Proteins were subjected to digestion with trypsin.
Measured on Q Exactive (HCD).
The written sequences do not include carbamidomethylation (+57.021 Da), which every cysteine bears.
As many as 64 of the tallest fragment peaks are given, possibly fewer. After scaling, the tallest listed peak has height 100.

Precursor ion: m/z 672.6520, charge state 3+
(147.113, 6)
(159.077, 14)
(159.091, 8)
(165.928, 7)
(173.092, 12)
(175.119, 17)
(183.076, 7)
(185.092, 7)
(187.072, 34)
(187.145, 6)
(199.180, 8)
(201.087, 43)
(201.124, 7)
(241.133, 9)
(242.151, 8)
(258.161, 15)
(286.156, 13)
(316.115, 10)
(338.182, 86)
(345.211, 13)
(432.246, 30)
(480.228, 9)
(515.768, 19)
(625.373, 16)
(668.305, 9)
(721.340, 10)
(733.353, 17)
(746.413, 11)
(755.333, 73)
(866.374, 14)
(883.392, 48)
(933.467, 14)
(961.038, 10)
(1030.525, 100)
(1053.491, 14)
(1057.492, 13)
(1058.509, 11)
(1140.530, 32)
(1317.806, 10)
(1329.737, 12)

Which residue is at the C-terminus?
The residue is arginine (R).

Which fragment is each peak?
159.077	a2
173.092	internal AT
175.119	y1
187.072	b2
201.124	internal IS
242.151	internal QI
316.115	b3
338.182	y2
668.305	y5
755.333	y6
866.374	y7-NH3
883.392	y7
1053.491	y9
1140.530	y10

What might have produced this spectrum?
1) GEEATFQISGLQSNTDYR, 99%
Likely also present: EALPSIWDSPTK (2+, m/z 672.35): y1 147.113, b2 201.087, y3 345.211, y4 432.246, y6 733.353, y8 933.467, y9 1030.525